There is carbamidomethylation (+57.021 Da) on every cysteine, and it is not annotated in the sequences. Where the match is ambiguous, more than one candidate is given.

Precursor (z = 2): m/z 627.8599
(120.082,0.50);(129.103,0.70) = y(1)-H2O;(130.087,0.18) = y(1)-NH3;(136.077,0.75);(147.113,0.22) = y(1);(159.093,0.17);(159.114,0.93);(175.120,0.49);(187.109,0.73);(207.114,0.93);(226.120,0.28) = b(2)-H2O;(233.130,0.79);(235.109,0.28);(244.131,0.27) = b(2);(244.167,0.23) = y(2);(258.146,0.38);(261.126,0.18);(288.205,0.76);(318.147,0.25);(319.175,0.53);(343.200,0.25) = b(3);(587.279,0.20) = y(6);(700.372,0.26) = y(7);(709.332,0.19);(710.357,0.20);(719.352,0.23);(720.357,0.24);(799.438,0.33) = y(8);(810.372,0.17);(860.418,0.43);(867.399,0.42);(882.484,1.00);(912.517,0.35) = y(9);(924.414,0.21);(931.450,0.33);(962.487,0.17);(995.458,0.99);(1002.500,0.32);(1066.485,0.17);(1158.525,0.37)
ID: DKVIVLGDGNPK 99%
Molecular formula: C55H95N15O18
Matched intensity: 20%
Order not fixed by the main ion series: D1-K2, G7-N10

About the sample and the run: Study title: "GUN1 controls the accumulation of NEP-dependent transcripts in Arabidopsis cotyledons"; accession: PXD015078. The sample analysed here came from Arabidopsis thaliana. Conditions of this sample: strain: Col-0; genotype: wild type; material: seedlings (cotyledons); treatment: lincomycin; time: 6 days after sowing; extract: soluble protein fraction. Digestion of the proteins employed trypsin. Instrument used: Q Exactive.